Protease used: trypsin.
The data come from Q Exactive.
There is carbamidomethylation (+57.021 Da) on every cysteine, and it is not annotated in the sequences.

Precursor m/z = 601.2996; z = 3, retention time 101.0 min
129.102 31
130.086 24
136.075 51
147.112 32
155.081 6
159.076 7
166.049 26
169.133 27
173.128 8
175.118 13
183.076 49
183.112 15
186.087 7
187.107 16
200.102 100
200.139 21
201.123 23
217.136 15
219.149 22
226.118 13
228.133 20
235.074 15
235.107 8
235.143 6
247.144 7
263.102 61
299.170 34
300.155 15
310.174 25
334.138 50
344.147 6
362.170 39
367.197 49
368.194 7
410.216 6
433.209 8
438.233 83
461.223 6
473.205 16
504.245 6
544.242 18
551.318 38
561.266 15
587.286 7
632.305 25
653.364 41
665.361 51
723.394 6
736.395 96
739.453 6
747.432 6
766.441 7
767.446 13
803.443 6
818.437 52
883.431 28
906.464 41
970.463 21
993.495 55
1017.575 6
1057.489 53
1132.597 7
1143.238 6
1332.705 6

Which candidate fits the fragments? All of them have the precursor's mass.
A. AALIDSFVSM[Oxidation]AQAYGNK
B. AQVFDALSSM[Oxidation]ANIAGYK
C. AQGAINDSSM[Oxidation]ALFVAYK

Option B, AQVFDALSSM[Oxidation]ANIAGYK.

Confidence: 99%
Assigned peaks: y1-H2O+ 129.102, y1-NH3+ 130.086, Y immonium 136.075, y1+ 147.112, LS-CO internal 173.128, b2-NH3+ 183.076, LS-H2O internal 183.112, AN internal 186.087, b2+ 200.102, QV-CO internal 200.139, LS internal 201.123, VF-CO internal 219.149, QV internal 228.133, SM[Oxidation] internal 235.074, FD-CO internal 235.107, VF internal 247.144, FD internal 263.102, b3+ 299.170, DAL internal 300.155, y2+ 310.174, FDA internal 334.138, VFD internal 362.170, y3+ 367.197, VFDA internal 433.209, y4+ 438.233, b5-NH3+ 544.242, y5+ 551.318, b5+ 561.266, b6+ 632.305, y6+ 665.361, y7+ 736.395, y8+ 883.431, y9-CH4SO+ 906.464, y9+ 970.463, y10-CH4SO+ 993.495, y10+ 1057.489